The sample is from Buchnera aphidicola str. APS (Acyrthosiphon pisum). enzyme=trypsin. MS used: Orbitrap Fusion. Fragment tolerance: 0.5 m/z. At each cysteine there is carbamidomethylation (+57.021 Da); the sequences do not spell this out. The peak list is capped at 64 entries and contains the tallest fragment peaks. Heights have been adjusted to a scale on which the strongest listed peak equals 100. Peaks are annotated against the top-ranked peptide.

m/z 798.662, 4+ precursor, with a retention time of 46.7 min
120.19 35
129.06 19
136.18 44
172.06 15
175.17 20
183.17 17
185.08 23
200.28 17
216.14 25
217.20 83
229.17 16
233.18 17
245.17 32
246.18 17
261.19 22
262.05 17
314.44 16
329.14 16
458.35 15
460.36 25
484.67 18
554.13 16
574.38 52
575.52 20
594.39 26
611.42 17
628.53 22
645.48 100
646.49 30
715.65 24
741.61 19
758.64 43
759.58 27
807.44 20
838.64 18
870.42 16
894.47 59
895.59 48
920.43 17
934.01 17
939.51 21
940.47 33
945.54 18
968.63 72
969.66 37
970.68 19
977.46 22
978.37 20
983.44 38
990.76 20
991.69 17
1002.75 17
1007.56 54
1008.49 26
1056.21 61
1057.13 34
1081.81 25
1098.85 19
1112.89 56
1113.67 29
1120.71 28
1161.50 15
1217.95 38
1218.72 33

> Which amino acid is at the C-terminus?
R = arginine.

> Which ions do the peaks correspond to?
- 175.17: y(1)
- 246.18: y(2)
- 460.36: y(4)
- 574.38: y(5)
- 645.48: y(6)
- 968.63: y(9)
- 1081.81: y(10)
- 920.43: y(16)++
- 807.44: y(21)+++
- 940.47: y(25)+++
- 245.17: b(2)
- 1056.21: b(18)++
- 1112.89: b(19)++
- 1217.95: b(21)++
- 945.54: b(25)+++
- 229.17: y(2)-NH3
- 217.20: a(2)
- 758.64: y(7) or b(13)++
- 136.18: imm Y
- 575.52: y(5) isotope
- 646.49: y(6) isotope
- 969.66: y(9) isotope

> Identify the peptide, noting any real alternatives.
MIETGIKEESAYYESLHELPLIANTIAR
Estimated confidence: almost certain, 99%
Also possible: n/a